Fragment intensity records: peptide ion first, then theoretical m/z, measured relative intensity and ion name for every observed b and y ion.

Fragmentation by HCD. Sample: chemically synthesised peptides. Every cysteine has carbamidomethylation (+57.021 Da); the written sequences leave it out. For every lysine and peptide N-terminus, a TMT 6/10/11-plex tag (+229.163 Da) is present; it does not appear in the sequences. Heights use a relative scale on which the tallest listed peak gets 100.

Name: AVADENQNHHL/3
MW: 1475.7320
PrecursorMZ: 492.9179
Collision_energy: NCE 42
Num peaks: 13
132.102 5 y_1
269.161 43 y_2
301.207 66 b_1
400.276 92 b_2
406.220 10 y_3
471.313 49 b_3
520.263 3 y_4
586.340 100 b_4
715.382 16 b_5
762.364 2 y_6
829.425 4 b_6
957.484 1 b_7
1071.527 1 b_8

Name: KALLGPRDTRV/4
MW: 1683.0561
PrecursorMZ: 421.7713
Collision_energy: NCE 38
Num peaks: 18
118.086 2 y_1
274.187 2 y_2
294.218 15 b_1(2+)
329.736 52 b_2(2+)
375.235 69 y_3
386.278 100 b_3(2+)
398.941 8 b_7(3+)
400.722 2 y_7(2+)
437.283 58 b_8(3+)
442.820 29 b_4(2+)
457.264 3 y_8(2+)
470.966 9 b_9(3+)
471.331 49 b_5(2+)
490.262 10 y_4
513.806 1 y_9(2+)
519.857 2 b_6(2+)
549.325 5 y_10(2+)
587.428 2 b_1

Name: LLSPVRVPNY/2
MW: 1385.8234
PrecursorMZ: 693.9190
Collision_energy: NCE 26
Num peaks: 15
343.254 63 b_1
393.177 42 y_3
448.300 30 b_6(2+)
456.338 54 b_2
492.245 9 y_4
497.834 38 b_7(2+)
543.370 41 b_3
546.361 7 b_8(2+)
603.382 37 b_9(2+)
739.492 8 b_5
844.468 56 y_7
895.593 10 b_6
931.500 78 y_8
994.661 14 b_7
1044.584 100 y_9

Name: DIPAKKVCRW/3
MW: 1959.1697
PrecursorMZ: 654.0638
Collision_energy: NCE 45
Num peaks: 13
205.097 1 y_1
345.197 100 b_1
361.198 4 y_2
458.281 18 b_2
492.318 2 b_5(2+)
521.229 3 y_3
555.334 3 b_3
620.297 2 y_4
626.371 2 b_4
751.955 4 y_8(2+)
800.497 3 b_8(2+)
808.497 7 y_9(2+)
977.555 2 y_5

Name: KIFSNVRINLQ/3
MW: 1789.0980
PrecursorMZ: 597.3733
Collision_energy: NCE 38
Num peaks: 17
147.076 98 y_1
260.160 27 y_2
294.218 100 b_1(2+)
350.760 93 b_2(2+)
424.294 54 b_3(2+)
467.810 31 b_4(2+)
524.831 84 b_5(2+)
574.366 57 b_6(2+)
587.428 18 b_1
643.389 21 y_5
652.416 12 b_7(2+)
742.457 15 y_6
765.980 37 b_9(2+)
856.500 15 y_7
943.532 31 y_8
1090.600 40 y_9
1203.684 22 y_10

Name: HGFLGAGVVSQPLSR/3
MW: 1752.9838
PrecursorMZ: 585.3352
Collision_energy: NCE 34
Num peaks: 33
175.119 11 y_1
184.118 1 b_1(2+)
212.629 1 b_2(2+)
236.648 4 y_4(2+)
262.151 6 y_2
286.163 14 b_3(2+)
342.705 16 b_4(2+)
344.193 1 y_6(2+)
367.229 8 b_1
371.216 77 b_5(2+)
375.235 2 y_3
393.727 1 y_7(2+)
406.734 39 b_6(2+)
424.251 13 b_2
435.245 100 b_7(2+)
472.288 61 y_4
484.779 10 b_8(2+)
534.314 3 b_9(2+)
571.319 44 b_3
577.830 2 b_10(2+)
600.346 15 y_5
684.403 13 b_4
687.378 82 y_6
741.424 17 b_5
786.447 72 y_7
812.462 11 b_6
869.483 46 b_7
885.515 6 y_8
942.537 18 y_9
968.552 15 b_8
1013.574 3 y_10
1067.620 2 b_9
1070.595 6 y_11

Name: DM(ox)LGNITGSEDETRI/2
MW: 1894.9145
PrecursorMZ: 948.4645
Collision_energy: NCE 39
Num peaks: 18
288.203 12 y_2
345.197 100 b_1
389.251 64 y_3
492.233 17 b_2
518.293 64 y_4
605.317 7 b_3
633.320 20 y_5
662.338 4 b_4
762.363 5 y_6
776.381 15 b_5
849.395 5 y_7
889.465 5 b_6
906.416 25 y_8
1007.464 23 y_9
1120.548 8 y_10
1234.591 6 y_11
1291.612 25 y_12
1404.697 10 y_13

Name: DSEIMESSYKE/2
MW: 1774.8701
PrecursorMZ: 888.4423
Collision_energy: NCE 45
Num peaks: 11
345.197 75 b_1
432.229 32 b_2
505.318 13 y_2
561.272 100 b_3
668.382 6 y_3
674.356 40 b_4
755.414 4 y_4
805.396 16 b_5
842.446 4 y_5
934.439 9 b_6
1021.471 4 b_7

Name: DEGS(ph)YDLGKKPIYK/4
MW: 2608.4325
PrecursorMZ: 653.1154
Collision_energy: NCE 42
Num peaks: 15
345.197 57 b_1
375.242 3 y_4(2+)
376.276 54 y_1
474.240 27 b_2
507.676 15 y_7(3+)
531.261 11 b_3
539.339 56 y_2
545.371 100 y_8(3+)
553.871 13 y_5(2+)
583.713 5 y_9(3+)
638.067 6 y_10(3+)
712.741 4 y_12(3+)
732.499 3 y_6(2+)
749.476 86 y_4
761.010 7 y_7(2+)